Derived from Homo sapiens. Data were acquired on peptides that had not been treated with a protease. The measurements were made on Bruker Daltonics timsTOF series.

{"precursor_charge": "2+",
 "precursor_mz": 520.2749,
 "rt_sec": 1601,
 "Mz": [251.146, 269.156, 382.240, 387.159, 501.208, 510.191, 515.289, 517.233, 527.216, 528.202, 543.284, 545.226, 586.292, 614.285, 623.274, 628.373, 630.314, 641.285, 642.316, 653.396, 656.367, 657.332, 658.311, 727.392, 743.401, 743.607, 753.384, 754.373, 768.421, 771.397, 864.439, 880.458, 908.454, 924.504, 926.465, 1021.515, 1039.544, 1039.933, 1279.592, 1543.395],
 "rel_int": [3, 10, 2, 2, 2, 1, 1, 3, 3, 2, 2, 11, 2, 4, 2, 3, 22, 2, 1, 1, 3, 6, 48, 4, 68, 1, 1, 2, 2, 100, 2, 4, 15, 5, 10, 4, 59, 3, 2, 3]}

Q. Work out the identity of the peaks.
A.
269.156 → y2
382.240 → y3
653.396 → y6
768.421 → y7
924.504 → y8
387.159 → b3
545.226 → b5
658.311 → b6
771.397 → b7
908.454 → b8
251.146 → y2-H2O
527.216 → b5-H2O
528.202 → b5-NH3
641.285 → b6-NH3
753.384 → b7-H2O
754.373 → b7-NH3
517.233 → a5
630.314 → a6
743.401 → a7
880.458 → a8
1039.544 → parent

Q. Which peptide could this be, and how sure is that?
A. DRDGTIIHL, 99%